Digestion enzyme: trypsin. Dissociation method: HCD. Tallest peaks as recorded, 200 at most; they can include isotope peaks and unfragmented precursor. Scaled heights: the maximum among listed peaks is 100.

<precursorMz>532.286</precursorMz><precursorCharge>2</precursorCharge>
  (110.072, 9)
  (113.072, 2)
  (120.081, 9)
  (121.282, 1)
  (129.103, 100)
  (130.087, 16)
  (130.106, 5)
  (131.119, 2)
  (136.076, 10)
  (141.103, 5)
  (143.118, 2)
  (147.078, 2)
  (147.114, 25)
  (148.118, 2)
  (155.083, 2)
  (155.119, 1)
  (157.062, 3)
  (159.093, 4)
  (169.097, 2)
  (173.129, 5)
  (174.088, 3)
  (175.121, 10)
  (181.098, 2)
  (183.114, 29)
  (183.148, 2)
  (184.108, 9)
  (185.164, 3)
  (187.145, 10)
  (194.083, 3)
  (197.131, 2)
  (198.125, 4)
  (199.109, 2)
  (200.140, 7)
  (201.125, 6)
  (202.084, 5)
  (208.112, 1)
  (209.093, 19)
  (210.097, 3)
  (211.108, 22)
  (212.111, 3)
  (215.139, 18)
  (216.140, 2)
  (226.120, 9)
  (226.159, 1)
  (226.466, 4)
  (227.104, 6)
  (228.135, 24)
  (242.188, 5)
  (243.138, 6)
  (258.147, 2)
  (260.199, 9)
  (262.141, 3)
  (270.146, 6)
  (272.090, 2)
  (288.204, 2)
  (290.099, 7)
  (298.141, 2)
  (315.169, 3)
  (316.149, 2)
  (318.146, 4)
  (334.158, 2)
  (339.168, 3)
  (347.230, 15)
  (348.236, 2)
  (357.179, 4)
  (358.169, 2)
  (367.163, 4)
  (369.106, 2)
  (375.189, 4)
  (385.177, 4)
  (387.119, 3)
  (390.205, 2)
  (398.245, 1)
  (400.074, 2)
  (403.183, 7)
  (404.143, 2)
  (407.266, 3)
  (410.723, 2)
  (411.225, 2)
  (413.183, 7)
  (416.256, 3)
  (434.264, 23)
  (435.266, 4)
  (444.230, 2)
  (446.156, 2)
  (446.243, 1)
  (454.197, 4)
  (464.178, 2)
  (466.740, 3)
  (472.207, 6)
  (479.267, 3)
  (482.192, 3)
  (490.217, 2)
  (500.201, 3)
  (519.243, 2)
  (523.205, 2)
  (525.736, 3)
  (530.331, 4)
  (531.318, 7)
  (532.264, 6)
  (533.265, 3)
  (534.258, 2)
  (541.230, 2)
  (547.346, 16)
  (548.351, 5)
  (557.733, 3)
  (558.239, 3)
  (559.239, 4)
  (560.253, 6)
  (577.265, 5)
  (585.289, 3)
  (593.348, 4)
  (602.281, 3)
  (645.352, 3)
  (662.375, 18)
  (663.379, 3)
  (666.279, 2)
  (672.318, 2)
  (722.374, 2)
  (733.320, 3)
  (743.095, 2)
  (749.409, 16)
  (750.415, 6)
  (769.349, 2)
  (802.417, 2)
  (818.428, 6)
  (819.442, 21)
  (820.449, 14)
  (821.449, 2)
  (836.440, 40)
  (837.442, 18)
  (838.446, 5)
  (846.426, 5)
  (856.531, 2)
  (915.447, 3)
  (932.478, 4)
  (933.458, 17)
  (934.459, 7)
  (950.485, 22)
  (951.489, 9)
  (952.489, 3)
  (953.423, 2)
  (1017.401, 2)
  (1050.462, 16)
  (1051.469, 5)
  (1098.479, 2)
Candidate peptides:
1. LNSSDISSLK | 99%
Elemental formula: C44H78N12O18
Calculated mass: 1062.5557 Da
Explained intensity: 52%
Cleavages seen: 9 of 9
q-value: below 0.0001
Order not fixed by the main ion series: none
Peak identities: y1 = 147.114, y2 = 260.199, y3 = 347.230, y4 = 434.264, y5 = 547.346, y6 = 662.375, y7 = 749.409, y8 = 836.440, y9 = 950.485, b2 = 228.135, b3 = 315.169, y1-18 = 129.103, y1-17 = 130.087, y2-18 = 242.188, y4-18 = 416.256, y6-17 = 645.352, y8-18 = 818.428, y9-18 = 932.478, y9-17 = 933.458, y9-18^2+ = 466.740, b2-17 = 211.108, b3-17 = 298.141, b4-17 = 385.177, b5-17 = 500.201, a2 = 200.140, int(SSD-18) = 272.090, int(SSD) = 290.099, int(SSDI) = 403.183, int(NSSD) = 404.143, y1-18 isotope = 130.106, y1 isotope = 148.118, b2-17 isotope = 212.111, y3 isotope = 348.236, y4 isotope = 435.266, y5 isotope = 548.351, y6 isotope = 663.379, y7 isotope = 750.415, y8 isotope = 837.442, y8 2nd isotope = 838.446, y9-17 isotope = 934.459, y9 isotope = 951.489, y9 2nd isotope = 952.489